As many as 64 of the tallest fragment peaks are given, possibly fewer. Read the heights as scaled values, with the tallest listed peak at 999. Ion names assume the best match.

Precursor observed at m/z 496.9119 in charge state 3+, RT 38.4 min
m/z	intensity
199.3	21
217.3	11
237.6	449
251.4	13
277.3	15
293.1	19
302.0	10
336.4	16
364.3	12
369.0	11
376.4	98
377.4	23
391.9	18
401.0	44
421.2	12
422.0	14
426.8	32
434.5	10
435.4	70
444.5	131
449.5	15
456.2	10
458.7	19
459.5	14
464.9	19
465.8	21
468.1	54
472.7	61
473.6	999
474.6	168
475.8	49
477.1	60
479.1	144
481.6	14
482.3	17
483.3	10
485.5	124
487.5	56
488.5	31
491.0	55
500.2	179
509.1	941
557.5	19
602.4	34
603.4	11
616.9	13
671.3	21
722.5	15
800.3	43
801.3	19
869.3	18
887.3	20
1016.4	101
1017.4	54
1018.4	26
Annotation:
| m/z | ion |
|---|---|
| 376.4 | y1 |
| 473.6 | y2 |
| 237.6 | y2++ |
| 602.4 | y3 |
| 671.3 | b6 |
| 800.3 | b7 |
| 887.3 | b8 |
| 444.5 | b8++ |
| 1016.4 | b9 |
| 509.1 | b9++ |
| 435.4 | b8-H2O++ |
| 500.2 | b9-H2O++ or b9-NH3++ |
| 491.0 | p-H2O+++ |
| 377.4 | y1 isotope |
| 474.6 | y2 isotope |
| 603.4 | y3 isotope |
| 801.3 | b7 isotope |
| 1017.4 | b9 isotope |
Sequences that fit: {"LHSGEM[+15.9949]ESEPK[+229.1629]": "98%"}
Modified residues: oxidation on M6 and a TMT 6/10/11-plex tag on K11 | Precursor error: +0.7 ppm | Share of listed intensity explained: 76% | Bonds covered: 5 of 10 | Protein's organism: Mus musculus | Precursor neutral mass: 1487.714 Da

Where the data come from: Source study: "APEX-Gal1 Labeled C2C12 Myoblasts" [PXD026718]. The sample originates from Mus musculus. Protease used: trypsin. How were the spectra acquired? On Orbitrap Fusion, using CID. MS2 resolution: low (0.5 m/z tolerance).